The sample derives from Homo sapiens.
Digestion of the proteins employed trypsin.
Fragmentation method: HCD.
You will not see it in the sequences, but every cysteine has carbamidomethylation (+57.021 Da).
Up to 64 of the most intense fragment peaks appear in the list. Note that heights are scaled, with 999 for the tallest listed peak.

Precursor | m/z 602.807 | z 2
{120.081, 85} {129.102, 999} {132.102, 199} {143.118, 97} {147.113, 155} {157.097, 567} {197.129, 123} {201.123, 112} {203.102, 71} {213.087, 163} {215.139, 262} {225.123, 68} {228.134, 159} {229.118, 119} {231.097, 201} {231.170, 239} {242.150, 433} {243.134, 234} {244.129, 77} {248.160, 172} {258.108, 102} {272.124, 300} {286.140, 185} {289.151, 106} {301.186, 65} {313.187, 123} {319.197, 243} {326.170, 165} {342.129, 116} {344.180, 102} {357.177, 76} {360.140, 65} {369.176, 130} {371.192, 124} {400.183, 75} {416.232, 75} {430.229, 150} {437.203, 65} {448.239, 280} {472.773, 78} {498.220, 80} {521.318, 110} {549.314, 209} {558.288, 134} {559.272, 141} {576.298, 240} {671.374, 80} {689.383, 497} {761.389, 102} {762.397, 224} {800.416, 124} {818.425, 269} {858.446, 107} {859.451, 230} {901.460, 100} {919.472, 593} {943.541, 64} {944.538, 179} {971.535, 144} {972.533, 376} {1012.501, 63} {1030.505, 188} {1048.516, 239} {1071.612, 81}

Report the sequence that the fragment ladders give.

Precursor at m/z 602.807 and 2+, hence neutral mass 1203.599 Da.

From the C-terminus, the y series, with water plus one proton (19.018) as its origin:
y1 147.113: +128.095 = K
y2 248.160: +101.047 = T
y3 319.197: +71.037 = A
y4 448.239: +129.042 = E
y5 576.298: +128.059 = Q
y6 689.383: +113.085 = L/I
y7 818.425: +129.042 = E
y8 919.472: +101.047 = T
y9 1048.516: +129.044 = E
Gap between the last y ion and the whole peptide (MH+): 156.09 = a gap that could be R, or G + V

b ions, from the N-terminus, starting at a proton (1.007):
b(n) 157.097: +156.090 = a gap that could be R, or G + V
b(n) 286.140: +129.043 = E

From these steps alone: (156.090 Da)ETELQEATK. L = Leu or Ile.

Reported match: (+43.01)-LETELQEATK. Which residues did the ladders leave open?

156.090 Da is (+43.01)-L, whose residues add up to 156.090.
Its calculated mass is 1203.598 Da, and the precursor gives 1203.599.

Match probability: 99%
Identified fragments: a1 129.102; y1 147.113; b1 157.097; internal ET-CO 203.102; internal ET-H2O 213.087; internal EL-CO 215.139; internal EL-H2O 225.123; internal ET 231.097; internal LQ 242.150; internal EL 243.134; y2 248.160; internal QE 258.108; b2 286.140; y3-H2O 301.186; y3 319.197; internal TEL-H2O 326.170; internal ETE-H2O 342.129; internal TEL 344.180; internal ETE 360.140; b3-H2O 369.176; internal ELQ 371.192; y4-H2O 430.229; y4 448.239; b4-H2O 498.220; y5-H2O 558.288; y5-NH3 559.272; y5 576.298; y6-H2O 671.374; y6 689.383; y7-H2O 800.416; y7 818.425; y8-H2O 901.460; y8 919.472; y9-H2O 1030.505; y9 1048.516